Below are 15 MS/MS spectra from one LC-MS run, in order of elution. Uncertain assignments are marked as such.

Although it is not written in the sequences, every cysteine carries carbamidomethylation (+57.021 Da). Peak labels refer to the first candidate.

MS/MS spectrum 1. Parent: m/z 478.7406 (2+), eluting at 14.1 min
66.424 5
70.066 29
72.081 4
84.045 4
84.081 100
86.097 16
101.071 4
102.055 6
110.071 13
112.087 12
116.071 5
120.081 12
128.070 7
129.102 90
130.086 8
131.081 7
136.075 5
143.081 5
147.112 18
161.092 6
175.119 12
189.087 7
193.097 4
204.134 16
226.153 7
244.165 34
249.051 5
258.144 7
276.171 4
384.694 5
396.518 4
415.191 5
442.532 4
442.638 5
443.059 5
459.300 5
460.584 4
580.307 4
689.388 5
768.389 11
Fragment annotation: -
Peptide call: no confident match

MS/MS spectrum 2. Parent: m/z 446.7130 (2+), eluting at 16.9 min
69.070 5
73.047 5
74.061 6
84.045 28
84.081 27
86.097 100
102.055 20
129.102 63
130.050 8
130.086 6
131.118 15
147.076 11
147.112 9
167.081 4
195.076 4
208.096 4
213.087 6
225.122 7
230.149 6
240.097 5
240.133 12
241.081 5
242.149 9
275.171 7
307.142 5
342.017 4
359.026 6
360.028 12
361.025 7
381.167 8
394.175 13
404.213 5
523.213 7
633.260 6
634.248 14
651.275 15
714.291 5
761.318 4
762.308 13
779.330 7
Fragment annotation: [(147.112, "y(1) +K"), (307.142, "y(2) +C"), (651.275, "y(6)"), (779.330, "y(7) +Q"), (242.149, "b(2) +IQ"), (129.102, "y(1)-H2O"), (130.086, "y(1)-NH3"), (633.260, "y(6)-H2O"), (634.248, "y(6)-NH3"), (761.318, "y(7)-H2O"), (762.308, "y(7)-NH3"), (381.167, "y(7)-H2O^2"), (225.122, "b(2)-NH3"), (84.045, "imm(E-H2O)"), (84.081, "imm(K-NH3)"), (86.097, "imm(L/I)"), (102.055, "imm(E)")]
Peptide call: IQAESGCK (moderate, 80%)

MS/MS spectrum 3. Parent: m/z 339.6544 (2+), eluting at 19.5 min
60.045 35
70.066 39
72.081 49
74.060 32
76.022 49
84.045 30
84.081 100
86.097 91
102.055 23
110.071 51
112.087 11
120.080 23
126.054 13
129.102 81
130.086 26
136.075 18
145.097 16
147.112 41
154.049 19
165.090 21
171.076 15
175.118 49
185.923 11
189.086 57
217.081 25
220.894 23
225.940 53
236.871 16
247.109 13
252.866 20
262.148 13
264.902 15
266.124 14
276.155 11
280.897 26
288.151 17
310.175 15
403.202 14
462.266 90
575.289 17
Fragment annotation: -
Peptide call: unidentified

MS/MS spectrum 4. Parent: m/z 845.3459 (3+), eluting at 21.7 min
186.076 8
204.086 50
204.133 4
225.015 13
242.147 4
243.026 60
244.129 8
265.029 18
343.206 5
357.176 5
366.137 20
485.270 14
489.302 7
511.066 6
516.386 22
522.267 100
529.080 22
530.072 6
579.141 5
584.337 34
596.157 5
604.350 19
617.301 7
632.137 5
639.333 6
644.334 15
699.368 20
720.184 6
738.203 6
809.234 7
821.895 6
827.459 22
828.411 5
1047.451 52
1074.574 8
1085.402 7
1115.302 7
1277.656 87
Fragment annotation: -
Peptide call: no peptide assigned

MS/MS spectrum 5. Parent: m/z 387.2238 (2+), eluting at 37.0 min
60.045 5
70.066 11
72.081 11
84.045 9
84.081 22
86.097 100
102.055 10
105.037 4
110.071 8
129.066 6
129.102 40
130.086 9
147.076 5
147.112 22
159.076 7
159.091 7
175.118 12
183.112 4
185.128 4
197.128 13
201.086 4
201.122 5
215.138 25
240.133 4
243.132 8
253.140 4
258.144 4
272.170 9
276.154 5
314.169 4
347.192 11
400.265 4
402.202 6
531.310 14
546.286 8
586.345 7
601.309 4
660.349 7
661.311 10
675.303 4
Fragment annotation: [(147.112, "y(1) +K"), (276.154, "y(2) +E"), (347.192, "y(3) +A"), (660.349, "y(6) +AEL"), (185.128, "b(2) +IA"), (314.169, "b(3) +E"), (129.102, "y(1)-H2O"), (130.086, "y(1)-NH3"), (258.144, "y(2)-H2O"), (84.045, "imm(E-H2O)"), (84.081, "imm(K-NH3)"), (86.097, "imm(L/I)"), (102.055, "imm(E)")]
Peptide call: IAELAEK (moderate, 80%) or ALEIAEK (very weak, 5%)
More than one sequence is compatible with the scan.

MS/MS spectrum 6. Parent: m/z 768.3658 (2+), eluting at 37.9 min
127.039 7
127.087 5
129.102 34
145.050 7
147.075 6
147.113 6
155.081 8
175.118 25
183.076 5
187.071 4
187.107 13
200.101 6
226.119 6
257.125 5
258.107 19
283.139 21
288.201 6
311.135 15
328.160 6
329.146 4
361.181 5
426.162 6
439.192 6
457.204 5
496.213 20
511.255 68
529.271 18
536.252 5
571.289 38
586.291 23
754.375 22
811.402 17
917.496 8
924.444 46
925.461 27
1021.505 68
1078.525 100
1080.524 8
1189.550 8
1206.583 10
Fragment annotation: -
Peptide call: unknown

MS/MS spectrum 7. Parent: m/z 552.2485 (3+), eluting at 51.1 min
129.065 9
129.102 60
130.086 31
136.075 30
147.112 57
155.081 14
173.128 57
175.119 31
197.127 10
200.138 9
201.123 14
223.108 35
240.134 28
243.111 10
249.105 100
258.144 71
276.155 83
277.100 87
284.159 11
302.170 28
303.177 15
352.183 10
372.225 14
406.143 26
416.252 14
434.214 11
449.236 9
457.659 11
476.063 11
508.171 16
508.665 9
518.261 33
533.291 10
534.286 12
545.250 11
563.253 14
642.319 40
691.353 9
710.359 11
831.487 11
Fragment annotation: -
Peptide call: unknown

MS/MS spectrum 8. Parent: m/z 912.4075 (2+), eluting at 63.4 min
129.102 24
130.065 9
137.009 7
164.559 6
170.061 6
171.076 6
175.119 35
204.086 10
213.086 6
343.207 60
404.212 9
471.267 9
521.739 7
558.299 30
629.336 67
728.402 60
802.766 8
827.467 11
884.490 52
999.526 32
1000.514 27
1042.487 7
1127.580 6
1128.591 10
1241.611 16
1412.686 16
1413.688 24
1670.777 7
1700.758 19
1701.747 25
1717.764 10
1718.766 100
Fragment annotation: -
Peptide call: no reliable match

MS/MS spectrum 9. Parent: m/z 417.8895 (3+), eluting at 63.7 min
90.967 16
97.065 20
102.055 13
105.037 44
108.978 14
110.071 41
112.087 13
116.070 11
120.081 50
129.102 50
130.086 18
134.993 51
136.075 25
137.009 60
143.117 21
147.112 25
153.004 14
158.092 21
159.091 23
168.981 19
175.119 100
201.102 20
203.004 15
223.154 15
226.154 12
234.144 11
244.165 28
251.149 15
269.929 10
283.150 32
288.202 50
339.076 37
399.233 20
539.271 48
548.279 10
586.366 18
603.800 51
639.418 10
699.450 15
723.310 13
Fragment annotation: -
Peptide call: no reliable match

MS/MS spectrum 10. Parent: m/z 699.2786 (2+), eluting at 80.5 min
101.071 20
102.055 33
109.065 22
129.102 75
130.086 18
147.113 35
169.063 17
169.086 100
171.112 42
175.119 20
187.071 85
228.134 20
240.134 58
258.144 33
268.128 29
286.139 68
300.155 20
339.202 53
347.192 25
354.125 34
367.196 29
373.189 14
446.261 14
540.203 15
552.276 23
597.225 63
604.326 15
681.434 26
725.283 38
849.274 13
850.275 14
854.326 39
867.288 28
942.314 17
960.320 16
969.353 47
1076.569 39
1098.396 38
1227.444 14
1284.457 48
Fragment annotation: -
Peptide call: none found

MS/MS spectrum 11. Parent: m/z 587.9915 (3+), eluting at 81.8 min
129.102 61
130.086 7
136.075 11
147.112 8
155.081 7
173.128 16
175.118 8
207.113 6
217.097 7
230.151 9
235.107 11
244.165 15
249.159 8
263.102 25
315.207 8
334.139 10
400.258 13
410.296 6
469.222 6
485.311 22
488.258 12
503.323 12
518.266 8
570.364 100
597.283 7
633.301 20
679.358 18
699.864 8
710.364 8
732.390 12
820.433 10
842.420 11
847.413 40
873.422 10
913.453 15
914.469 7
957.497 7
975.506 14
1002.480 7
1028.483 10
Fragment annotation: -
Peptide call: unassigned

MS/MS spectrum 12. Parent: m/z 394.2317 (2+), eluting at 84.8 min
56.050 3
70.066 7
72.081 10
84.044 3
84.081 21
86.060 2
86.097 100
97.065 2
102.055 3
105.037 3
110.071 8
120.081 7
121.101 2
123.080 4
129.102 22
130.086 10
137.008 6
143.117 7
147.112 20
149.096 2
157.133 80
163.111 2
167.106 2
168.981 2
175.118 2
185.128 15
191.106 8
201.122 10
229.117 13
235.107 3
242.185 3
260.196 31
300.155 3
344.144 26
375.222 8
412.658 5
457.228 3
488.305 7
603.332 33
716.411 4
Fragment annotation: [(147.112, "y(1) +K"), (375.222, "y(3) +LD"), (488.305, "y(4) +L"), (603.332, "y(5) +D"), (716.411, "y(6) +L"), (185.128, "b(2) +AL"), (300.155, "b(3) +D"), (129.102, "y(1)-H2O"), (130.086, "y(1)-NH3"), (157.133, "a(2)"), (201.122, "internal-LD-CO"), (229.117, "internal-LD"), (457.228, "internal-DLLD"), (84.081, "imm(K-NH3)"), (86.097, "imm(L/I)")]
Peptide call: ALDLLDK (weak, 60%) or ALDLDLK (very weak, 10%) or ALDLIDK (very weak, 5%)

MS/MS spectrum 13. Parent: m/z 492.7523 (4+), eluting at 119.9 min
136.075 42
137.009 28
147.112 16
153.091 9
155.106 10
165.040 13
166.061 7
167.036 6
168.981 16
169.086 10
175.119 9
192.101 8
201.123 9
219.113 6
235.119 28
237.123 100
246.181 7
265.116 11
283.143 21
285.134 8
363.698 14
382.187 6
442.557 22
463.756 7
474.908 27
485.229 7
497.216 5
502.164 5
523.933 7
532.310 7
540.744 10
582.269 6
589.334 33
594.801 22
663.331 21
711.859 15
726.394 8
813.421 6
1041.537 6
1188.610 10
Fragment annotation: -
Peptide call: unassigned

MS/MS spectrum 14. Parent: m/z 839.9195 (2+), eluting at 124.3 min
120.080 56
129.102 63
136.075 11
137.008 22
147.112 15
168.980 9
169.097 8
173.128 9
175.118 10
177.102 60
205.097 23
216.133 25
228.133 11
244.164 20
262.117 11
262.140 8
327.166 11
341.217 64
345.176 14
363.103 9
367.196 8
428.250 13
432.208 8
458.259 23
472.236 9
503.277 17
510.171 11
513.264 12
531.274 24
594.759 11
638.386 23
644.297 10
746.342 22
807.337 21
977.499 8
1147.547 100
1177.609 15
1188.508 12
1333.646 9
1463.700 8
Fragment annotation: [(147.112, "y(1) +K"), (244.164, "y(2) +P"), (341.217, "y(3) +P"), (428.250, "y(4) +S"), (1463.700, "y(13)"), (216.133, "b(2) +KS"), (345.176, "b(3) +E"), (129.102, "y(1)-H2O"), (327.166, "b(3)-H2O"), (120.080, "imm(F)")]
Peptide call: KSENSKNQSTFSPPK (moderate, 80%)

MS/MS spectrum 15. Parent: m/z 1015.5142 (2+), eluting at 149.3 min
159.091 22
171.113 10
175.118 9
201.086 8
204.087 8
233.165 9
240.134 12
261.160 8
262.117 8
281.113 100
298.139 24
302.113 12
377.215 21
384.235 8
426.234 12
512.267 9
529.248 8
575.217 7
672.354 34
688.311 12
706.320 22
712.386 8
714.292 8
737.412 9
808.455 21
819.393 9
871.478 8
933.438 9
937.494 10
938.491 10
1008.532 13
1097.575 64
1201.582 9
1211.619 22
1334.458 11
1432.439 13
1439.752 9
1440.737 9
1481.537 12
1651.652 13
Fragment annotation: -
Peptide call: none found

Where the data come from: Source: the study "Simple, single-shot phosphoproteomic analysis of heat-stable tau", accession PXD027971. Organisms in this study: Macaca mulatta and Rattus norvegicus. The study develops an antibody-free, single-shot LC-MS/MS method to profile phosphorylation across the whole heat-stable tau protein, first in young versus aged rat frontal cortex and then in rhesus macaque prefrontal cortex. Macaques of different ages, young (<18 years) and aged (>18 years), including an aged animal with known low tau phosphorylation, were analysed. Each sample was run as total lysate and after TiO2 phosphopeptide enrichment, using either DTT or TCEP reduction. Recorded for this sample: material: dorsolateral prefrontal cortex; time: 15.5 years of age; age group: young; extract: heat-stable fraction, total lysate (unenriched). Proteolysis: trypsin. For these measurements the instrument was Q Exactive.